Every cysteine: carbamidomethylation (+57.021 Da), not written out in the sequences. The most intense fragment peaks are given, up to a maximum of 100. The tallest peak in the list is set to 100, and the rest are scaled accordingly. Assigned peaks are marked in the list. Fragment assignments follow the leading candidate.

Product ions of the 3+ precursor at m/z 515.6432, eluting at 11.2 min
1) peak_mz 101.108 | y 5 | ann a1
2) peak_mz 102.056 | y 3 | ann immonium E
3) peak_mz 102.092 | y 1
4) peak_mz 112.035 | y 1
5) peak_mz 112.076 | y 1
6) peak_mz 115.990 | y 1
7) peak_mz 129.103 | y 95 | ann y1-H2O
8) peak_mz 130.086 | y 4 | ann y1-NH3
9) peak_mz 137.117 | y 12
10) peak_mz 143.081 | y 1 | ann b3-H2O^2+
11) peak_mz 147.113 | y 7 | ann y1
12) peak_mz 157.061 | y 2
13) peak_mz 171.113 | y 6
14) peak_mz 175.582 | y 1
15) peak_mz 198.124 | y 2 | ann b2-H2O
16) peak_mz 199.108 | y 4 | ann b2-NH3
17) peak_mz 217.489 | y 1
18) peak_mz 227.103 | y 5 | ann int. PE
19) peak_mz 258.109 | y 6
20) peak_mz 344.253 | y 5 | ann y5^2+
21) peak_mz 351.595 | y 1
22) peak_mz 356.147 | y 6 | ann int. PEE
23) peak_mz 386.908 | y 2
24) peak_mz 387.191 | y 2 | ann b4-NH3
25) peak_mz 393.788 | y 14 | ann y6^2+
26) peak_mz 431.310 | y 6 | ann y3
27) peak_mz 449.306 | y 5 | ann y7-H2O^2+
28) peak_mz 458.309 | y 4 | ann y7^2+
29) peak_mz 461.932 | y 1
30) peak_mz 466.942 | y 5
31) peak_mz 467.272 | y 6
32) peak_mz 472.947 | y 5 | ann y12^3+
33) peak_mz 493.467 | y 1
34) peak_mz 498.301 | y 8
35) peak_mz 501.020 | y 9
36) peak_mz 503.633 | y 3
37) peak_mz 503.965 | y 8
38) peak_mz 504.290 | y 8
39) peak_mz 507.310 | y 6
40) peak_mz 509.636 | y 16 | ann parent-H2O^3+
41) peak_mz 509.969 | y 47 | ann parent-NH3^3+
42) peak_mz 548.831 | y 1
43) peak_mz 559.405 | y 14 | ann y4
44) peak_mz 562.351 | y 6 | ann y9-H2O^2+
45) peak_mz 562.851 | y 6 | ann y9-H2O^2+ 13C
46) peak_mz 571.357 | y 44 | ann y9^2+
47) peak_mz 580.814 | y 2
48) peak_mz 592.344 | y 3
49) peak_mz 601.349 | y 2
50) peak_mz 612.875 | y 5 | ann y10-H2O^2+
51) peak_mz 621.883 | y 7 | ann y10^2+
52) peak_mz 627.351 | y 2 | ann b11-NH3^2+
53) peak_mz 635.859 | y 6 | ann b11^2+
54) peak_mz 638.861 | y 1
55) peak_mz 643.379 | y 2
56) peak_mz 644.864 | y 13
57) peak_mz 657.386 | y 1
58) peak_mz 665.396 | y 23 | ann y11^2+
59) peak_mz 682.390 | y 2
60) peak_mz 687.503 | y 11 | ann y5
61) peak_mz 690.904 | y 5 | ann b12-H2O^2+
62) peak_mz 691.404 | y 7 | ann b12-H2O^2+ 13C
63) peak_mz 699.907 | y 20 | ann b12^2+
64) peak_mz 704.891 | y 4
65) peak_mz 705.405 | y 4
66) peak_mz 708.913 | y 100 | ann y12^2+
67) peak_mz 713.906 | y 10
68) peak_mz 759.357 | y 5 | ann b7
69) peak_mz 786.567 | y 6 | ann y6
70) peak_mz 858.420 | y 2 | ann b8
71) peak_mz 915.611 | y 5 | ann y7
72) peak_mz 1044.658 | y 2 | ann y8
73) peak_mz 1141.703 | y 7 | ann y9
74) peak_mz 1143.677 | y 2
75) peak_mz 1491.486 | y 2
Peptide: KSSTPEEVKKRKK (confident, 99%)
PTMs: none; Elemental formula: C66H121N21O21; Theoretical neutral mass: 1543.9046 Da; Error: +2.1 ppm; Backbone bonds with an ion: 12 of 12; Species: Homo sapiens; Neutral mass: 1543.908 Da

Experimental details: Derived from Homo sapiens. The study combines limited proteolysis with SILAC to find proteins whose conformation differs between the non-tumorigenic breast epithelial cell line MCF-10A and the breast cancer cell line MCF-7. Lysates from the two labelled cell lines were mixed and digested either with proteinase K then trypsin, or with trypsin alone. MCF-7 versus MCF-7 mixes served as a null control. Conditions of this sample: material: cell lysate; method: SILAC, Q Exactive; silac pair: MCF-10A vs MCF-7. The proteins underwent trypsin digestion. Fragmentation | HCD.